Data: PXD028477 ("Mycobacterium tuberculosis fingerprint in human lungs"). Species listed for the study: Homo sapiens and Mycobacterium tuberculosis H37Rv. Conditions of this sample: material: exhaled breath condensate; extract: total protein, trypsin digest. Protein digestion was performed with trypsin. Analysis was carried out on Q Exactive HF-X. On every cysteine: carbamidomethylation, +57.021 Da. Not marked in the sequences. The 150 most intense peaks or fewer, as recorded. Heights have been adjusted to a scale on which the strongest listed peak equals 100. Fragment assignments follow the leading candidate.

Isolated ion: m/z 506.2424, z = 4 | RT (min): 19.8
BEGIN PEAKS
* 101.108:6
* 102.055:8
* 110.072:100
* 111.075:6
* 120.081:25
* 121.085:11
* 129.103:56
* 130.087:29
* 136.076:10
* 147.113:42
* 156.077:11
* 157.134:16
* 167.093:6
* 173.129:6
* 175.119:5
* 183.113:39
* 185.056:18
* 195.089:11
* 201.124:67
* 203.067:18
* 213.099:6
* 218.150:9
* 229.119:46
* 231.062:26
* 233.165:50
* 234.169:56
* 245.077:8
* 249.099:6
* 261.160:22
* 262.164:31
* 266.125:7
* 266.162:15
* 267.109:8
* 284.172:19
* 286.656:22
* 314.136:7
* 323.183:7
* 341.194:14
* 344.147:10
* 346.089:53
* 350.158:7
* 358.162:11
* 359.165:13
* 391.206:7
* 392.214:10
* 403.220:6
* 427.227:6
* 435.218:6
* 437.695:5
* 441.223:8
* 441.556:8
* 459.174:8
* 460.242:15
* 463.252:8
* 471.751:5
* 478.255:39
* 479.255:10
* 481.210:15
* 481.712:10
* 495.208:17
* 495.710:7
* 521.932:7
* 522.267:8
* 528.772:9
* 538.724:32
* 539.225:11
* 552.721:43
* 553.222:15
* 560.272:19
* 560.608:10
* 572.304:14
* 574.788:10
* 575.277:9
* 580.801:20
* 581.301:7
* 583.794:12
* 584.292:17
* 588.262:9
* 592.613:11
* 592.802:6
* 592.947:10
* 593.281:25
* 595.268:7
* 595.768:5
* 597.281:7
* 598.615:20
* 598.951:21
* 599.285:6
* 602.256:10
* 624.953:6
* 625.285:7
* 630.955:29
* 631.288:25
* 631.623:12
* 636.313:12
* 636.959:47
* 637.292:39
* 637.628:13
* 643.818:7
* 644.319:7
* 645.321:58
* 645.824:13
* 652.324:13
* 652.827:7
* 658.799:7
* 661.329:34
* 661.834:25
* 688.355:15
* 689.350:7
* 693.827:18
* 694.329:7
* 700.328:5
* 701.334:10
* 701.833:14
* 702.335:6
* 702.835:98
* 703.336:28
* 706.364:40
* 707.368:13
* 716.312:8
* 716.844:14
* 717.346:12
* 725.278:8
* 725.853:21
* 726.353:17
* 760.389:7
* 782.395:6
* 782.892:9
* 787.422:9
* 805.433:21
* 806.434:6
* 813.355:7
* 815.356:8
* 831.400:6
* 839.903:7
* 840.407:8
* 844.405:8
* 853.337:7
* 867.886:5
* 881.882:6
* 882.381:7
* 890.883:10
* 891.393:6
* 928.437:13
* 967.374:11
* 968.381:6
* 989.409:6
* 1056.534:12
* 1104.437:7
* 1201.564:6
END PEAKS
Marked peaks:
immonium H 110.072
a2 201.124
y1-H2O 129.103
int. DDD 346.089
y17+++ 636.959
b2 229.119
y1 147.113
y6 706.364
y4 478.255
y17+++ isotope 637.292
y12++ 661.329
y1-NH3 130.087
y12++ isotope 661.834
y5 593.281
y7 805.433
y16+++ isotope 598.951
y13++ 725.853
y16+++ 598.615
y2 284.172
y15+++ 560.272
y11-NH3++ 584.292
y13++ isotope 726.353
y6-H2O 688.355
y4-H2O 460.242
y2-H2O 266.162
y3 341.194
y13-H2O++ 716.844
y6 isotope 707.368
y12-H2O++ 652.324
y17+++ 2nd isotope 637.628
y11-H2O++ 583.794
y13-H2O++ isotope 717.346
y10 1056.534
int. DLE 358.162
y4 isotope 479.255
b3 344.147
y15+++ isotope 560.608
y7-H2O 787.422
y14++ isotope 782.892
y10++ 528.772
y12+++ 441.223
y12+++ isotope 441.556
y14+++ isotope 522.267
y15++ isotope 840.407
b4 459.174
immonium E 102.055
b12++ 658.799
y14+++ 521.932
y12-H2O++ isotope 652.827
y15++ 839.903
y3-H2O 323.183
y15-NH3++ 831.400
y7 isotope 806.434
y7++ 403.220
y11++ 592.802
immonium H isotope 111.075
y16+++ 2nd isotope 599.285
y14++ 782.395
immonium K 101.108
y8++ 471.751
Peptide matches:
1) LDDDLEHQGGHVLDHGHK, probability 99%
Molecular formula: C85H128N28O30
Monoisotopic mass: 2020.9351 Da
Error: +2.7 ppm
Backbone bonds with an ion: 16 of 17
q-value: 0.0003
Taxon: Homo sapiens
Measured neutral mass: 2020.940 Da
Residues whose order the peaks leave open: none